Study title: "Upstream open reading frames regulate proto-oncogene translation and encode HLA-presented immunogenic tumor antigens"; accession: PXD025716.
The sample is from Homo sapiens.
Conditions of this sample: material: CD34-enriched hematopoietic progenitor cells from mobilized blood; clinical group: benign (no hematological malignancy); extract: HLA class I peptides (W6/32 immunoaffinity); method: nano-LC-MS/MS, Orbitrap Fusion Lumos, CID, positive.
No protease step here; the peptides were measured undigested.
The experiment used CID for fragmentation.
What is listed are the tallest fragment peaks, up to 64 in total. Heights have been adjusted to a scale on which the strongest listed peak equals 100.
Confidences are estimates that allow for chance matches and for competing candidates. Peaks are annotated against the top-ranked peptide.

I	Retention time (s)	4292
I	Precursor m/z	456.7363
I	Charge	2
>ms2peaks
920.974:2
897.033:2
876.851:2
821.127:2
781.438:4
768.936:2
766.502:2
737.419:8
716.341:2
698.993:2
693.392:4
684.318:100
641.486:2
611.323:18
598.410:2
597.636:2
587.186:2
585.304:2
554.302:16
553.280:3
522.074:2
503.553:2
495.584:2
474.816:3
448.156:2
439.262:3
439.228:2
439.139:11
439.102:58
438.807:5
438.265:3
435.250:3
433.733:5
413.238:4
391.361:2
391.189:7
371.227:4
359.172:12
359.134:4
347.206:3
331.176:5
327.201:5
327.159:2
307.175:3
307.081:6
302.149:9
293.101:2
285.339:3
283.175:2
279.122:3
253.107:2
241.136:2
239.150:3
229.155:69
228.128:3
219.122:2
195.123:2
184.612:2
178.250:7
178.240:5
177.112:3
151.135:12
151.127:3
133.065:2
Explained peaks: 229.155 = y2; 302.149 = b3; 331.176 = a4; 359.172 = b4; 553.280 = b6; 554.302 = y5; 611.323 = y6; 684.318 = b7
Suggested sequence: GPFGPPMPL
Est. probability: 0.99
Calculated monoisotopic mass: 911.4575 Da
Precursor mass error: +0.6 ppm
From protein: Phosphatidylinositol 3,4,5-trisphosphate 5-phosphatase 1 (INPP5D, Q92835)
Residues: 919-927
Order taken from the database: G1-F3, P8-L9